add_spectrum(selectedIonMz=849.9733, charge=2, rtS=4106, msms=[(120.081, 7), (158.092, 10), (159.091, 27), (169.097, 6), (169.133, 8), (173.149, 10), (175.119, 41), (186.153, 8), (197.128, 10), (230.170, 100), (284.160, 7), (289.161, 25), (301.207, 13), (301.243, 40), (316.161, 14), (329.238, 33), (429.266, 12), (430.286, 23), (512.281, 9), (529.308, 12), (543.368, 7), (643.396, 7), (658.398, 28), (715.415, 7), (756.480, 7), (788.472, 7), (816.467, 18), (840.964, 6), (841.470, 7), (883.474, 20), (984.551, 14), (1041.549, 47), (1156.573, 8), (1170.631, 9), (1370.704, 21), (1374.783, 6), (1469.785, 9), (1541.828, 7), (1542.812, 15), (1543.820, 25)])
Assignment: [TMT6plex]-VTLDGTPAWPVSAR 99%
Mods: a TMT 6/10/11-plex tag on the N-terminus
Mass error: +1.0 ppm
Share of listed intensity explained: 78%
Backbone bonds with an ion: 9 of 13
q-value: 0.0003
Protein: Intercellular adhesion molecule 1 (ICAM1, U3KPG6)
Position in protein: 339-352
Ions assigned: 158.092 = y(1)-NH3+, 159.091 = Imm-W, 169.097 = int. PA, 169.133 = int. PV-CO, 175.119 = y(1)+, 197.128 = int. PV, 230.170 = cleaved tag, 284.160 = int. PVS, 301.243 = a(1)+, 316.161 = y(3)-NH3+, 329.238 = b(1)+, 430.286 = b(2)+, 512.281 = y(5)-NH3+, 529.308 = y(5)+, 543.368 = b(3)+, 658.398 = b(4)+, 715.415 = b(5)+, 788.472 = a(6)+, 816.467 = b(6)+, 840.964 = precursor-H2O++, 841.470 = precursor-H2O++ iso1, 883.474 = y(8)+, 984.551 = b(8)+, 1041.549 = y(10)+, 1156.573 = y(11)+, 1170.631 = b(9)+, 1370.704 = y(13)+

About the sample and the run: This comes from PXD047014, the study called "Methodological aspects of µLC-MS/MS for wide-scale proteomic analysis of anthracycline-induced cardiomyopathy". The sample is from Oryctolagus cuniculus. Experimental condition: strain: New Zealand White; material: left ventricular myocardium; tmt channels: daunorubicin-treated and saline control, 3 animals each. Cleavage enzyme: trypsin. The measurements used Q Exactive as the mass spectrometer and HCD for fragmentation.